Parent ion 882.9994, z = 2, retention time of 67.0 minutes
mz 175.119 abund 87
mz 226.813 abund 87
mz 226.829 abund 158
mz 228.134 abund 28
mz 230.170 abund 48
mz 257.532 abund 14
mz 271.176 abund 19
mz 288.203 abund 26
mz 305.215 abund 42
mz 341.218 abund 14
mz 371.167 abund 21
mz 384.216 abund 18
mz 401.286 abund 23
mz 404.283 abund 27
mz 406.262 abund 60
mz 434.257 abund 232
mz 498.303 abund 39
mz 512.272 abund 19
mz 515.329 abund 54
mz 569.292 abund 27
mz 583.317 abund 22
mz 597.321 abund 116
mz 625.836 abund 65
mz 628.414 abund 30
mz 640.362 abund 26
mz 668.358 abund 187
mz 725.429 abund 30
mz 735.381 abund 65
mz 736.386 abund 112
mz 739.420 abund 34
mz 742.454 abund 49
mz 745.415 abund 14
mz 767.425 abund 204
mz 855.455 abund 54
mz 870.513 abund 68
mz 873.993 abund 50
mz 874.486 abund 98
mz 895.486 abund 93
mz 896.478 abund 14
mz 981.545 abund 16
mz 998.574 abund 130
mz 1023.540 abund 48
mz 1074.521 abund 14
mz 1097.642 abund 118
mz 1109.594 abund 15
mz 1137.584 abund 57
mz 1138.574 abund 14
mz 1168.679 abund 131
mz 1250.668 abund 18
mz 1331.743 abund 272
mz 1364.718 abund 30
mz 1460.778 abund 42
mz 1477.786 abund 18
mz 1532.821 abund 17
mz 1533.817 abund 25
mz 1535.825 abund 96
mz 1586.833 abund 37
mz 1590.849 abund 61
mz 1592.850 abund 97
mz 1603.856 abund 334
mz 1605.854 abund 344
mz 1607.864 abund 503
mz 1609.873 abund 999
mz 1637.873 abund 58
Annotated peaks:
175.119  y(1) +R
288.203  y(2) +L
401.286  y(3) +I
515.329  y(4) +N
628.414  y(5) +I
742.454  y(6) +N
870.513  y(7) +Q
998.574  y(8) +Q
1097.642  y(9) +V
1168.679  y(10) +A
1331.743  y(11) +Y
434.257  b(1) +(tmtpro)-E
597.321  b(2) +Y
668.358  b(3) +A
767.425  b(4) +V
895.486  b(5) +Q
1023.540  b(6) +Q
1137.584  b(7) +N
1250.668  b(8) +I
1364.718  b(9) +N
1477.786  b(10) +I
271.176  y(2)-NH3
498.303  y(4)-NH3
725.429  y(6)-NH3
981.545  y(8)-NH3
1460.778  b(10)-NH3
406.262  a(1)
640.362  a(3)
1109.594  a(7)
873.993  p-H2O++
874.486  p-NH3++
228.134  internal VQ
341.218  internal INI
371.167  internal QQN
305.215  tag ion
Peptide: (tmtpro)-EYAVQQNINILR
Confidence in the match: 99%
Modified residues: a TMTpro tag on the N-terminus
Theoretical neutral mass: 1763.9855 Da
Precursor mass error: -0.7 ppm
Explained intensity: 42%
Cleavages seen: 11 of 11
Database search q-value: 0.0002
Precursor neutral mass: 1763.984 Da

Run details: Proteins were cut into peptides with trypsin. MS instrument: Orbitrap Fusion Lumos.